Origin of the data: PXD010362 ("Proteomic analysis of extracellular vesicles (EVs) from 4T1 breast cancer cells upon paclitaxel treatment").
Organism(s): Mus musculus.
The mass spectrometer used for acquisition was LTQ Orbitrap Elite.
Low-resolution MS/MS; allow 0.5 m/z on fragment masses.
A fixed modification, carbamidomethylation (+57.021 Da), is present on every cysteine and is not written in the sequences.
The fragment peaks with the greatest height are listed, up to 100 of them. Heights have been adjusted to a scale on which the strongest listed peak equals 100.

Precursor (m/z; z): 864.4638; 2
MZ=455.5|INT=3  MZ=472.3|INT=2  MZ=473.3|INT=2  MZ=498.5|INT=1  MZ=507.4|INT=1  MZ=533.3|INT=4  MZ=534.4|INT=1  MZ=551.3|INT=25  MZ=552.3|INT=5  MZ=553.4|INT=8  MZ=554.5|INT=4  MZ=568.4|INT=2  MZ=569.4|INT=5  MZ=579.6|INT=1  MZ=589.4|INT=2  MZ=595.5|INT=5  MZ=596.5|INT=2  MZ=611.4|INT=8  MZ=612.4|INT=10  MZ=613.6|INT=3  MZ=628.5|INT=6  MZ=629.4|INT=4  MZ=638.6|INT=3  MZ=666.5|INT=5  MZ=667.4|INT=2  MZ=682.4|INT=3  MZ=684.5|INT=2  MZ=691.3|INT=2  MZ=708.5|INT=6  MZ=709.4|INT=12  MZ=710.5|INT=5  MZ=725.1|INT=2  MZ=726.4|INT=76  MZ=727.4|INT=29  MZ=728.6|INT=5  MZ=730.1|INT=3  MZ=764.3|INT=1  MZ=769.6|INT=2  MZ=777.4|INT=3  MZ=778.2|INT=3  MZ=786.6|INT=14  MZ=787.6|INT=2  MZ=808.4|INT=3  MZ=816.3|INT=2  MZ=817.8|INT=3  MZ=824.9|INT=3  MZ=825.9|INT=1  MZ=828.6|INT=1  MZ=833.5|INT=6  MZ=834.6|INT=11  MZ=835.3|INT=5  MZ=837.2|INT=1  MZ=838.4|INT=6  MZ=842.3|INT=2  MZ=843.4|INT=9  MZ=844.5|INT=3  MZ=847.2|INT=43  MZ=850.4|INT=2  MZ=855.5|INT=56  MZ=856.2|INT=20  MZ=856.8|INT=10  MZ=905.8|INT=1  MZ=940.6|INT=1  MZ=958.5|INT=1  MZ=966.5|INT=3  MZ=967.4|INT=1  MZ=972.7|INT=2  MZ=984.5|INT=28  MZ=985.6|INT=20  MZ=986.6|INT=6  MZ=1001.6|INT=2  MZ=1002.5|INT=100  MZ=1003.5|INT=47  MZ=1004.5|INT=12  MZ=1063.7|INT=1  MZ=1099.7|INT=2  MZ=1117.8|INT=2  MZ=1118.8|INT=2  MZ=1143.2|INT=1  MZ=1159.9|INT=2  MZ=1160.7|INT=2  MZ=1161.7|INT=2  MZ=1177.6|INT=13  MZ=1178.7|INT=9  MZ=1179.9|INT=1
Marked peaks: 1002.5: b(8)+; 726.4: y(7)+; 1003.5: b(8)+ iso1; 727.4: y(7)+ iso1; 984.5: b(8)-H2O+; 709.4: y(7)-NH3+; 708.5: y(7)-H2O+; 710.5: y(7)-NH3+ iso1; 589.4: y(6)+
Shortlist:
- (ac)-LFPLIQTM(ox)HSNLAGK: 80%
Observed mass: 1726.913 Da